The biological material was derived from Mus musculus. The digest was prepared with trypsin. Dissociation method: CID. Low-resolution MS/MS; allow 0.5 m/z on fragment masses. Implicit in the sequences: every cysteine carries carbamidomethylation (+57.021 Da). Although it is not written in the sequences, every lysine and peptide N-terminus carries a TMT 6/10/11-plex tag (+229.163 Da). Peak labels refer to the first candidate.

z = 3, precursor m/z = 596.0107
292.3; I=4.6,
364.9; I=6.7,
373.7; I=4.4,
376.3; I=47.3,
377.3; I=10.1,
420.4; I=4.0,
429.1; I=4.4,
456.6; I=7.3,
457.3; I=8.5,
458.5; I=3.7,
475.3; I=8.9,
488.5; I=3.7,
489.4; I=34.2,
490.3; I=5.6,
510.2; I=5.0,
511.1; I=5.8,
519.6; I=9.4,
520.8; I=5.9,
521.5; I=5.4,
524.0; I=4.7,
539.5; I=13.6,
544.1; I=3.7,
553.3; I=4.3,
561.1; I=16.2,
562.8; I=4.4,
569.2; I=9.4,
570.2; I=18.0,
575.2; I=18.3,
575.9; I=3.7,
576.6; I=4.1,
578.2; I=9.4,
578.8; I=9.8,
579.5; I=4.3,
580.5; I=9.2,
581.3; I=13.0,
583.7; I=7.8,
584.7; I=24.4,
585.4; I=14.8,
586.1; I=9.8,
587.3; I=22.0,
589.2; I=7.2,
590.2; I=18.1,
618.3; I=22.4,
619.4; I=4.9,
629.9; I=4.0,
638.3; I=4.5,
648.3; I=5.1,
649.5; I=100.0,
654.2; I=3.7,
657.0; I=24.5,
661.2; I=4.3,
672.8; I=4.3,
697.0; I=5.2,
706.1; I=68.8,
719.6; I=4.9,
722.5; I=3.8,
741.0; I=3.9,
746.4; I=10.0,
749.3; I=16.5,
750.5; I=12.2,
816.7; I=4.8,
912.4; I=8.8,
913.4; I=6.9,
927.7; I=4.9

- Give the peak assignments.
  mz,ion
376.3,y1
377.3,y1 13C
489.4,y2
490.3,y2 13C
519.6,y6^2
584.7,b8^2
590.2,precursor-H2O^3
618.3,y3
619.4,y3 13C
649.5,b9^2
706.1,b10^2
746.4,y4
749.3,b5
912.4,b6

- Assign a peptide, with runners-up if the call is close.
  ATALYYQQELK, probability 99%

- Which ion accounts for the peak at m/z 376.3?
  The ion observed at m/z 376.3 is y1. It represents the last residue (K), charge 1+.

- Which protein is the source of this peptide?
  GRIP and coiled-coil domain-containing protein 1 (Gcc1, Q9D4H2), residues 476 to 486.

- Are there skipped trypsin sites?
  None.

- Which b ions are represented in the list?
  b5, b6, b8, b9 and b10.